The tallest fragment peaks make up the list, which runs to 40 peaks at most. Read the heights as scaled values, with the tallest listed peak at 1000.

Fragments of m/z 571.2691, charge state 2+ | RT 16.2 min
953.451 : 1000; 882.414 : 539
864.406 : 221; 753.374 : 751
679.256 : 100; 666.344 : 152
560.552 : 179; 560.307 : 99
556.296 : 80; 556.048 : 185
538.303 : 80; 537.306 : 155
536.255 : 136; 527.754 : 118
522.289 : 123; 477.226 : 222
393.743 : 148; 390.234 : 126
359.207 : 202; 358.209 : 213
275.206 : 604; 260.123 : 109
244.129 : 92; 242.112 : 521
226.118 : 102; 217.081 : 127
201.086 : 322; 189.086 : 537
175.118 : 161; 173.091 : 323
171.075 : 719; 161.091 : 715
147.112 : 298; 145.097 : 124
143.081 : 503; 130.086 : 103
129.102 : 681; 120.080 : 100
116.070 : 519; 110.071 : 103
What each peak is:
* 147.11 = y1
* 275.21 = y2
* 390.23 = y3
* 537.31 = y4
* 666.34 = y5
* 753.37 = y6
* 882.41 = y7
* 953.45 = y8
* 477.23 = y8²⁺
* 527.75 = y9²⁺
* 189.09 = b2
* 260.12 = b3
* 129.10 = y1-H2O
* 130.09 = y1-NH3
* 864.41 = y7-H2O
* 171.08 = b2-H2O
* 242.11 = b3-H2O
* 161.09 = a2
* 145.10 = TA-CO internal
* 173.09 = TA internal
* 201.09 = AE internal
* 217.08 = ES internal
* 244.13 = DK internal
* 120.08 = imm F
Ranked matches:
#1 STAESEFDKK (confidence 99%)
Modifications: none
Molecular formula: C48H76N12O20
Error: -5.5 ppm
Order taken from the database: none

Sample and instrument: The digesting enzyme was trypsin. How were the spectra acquired? On Orbitrap Exploris 480, using HCD.